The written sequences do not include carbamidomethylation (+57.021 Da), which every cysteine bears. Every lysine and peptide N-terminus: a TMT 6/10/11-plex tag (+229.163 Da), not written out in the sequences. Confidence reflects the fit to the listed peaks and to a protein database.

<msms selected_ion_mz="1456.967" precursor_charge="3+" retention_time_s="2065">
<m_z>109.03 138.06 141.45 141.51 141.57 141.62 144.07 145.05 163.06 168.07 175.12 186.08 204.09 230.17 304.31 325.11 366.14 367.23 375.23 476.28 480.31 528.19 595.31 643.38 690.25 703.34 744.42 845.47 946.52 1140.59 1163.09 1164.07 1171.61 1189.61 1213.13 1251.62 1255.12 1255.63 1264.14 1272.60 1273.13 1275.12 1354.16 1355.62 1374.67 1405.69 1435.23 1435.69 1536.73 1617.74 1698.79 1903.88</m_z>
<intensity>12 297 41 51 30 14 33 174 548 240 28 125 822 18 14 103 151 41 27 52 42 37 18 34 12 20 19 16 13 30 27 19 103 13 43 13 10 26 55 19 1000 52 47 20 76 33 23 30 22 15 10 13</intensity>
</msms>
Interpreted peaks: HexNAc fragment oxonium 138.06, HexNAc fragment oxonium 144.07, HexNAc-2H2O oxonium 168.07, y1 175.12, HexNAc-H2O oxonium 186.08, HexNAc oxonium 204.09, intact tag 230.17, HexHexNAc oxonium 366.14, b1 367.23, y3 375.23, y4 476.28, b2 480.31, Hex2HexNAc oxonium 528.19, b9(2+) 595.31, b3 643.38, b11(2+) 703.34, b4 744.42, b5 845.47, b6 946.52, b9-18 1171.61, b9 1189.61, Y1(2+) 1273.13, Y2(2+) 1374.67, b11 1405.69, Y4(2+) 1536.73, Y5(2+) 1617.74
Best match: HLYTTTGGETDFTN(HexNAc2Hex10)VTSLR
Posterior probability: 90%
Calculated monoisotopic mass: 4367.8623 Da
Intensity explained: 70%
From protein: Sortilin (Sort1, O54861)
Location: 391-409
Organism: Rattus norvegicus
Residues the ladder does not order: G7-E9, T10-D11, F12-V15, S17-L18

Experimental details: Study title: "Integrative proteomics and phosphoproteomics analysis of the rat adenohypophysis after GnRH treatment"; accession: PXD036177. Sample origin: Rattus norvegicus. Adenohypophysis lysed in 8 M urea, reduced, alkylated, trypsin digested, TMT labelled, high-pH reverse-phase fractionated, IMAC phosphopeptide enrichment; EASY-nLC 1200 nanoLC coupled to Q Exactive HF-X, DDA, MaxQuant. Sample conditions: material: adenohypophysis; multiplexed conditions: negative control and GnRH (gonadorelin) treated. Protease: trypsin. Ion dissociation was performed by HCD.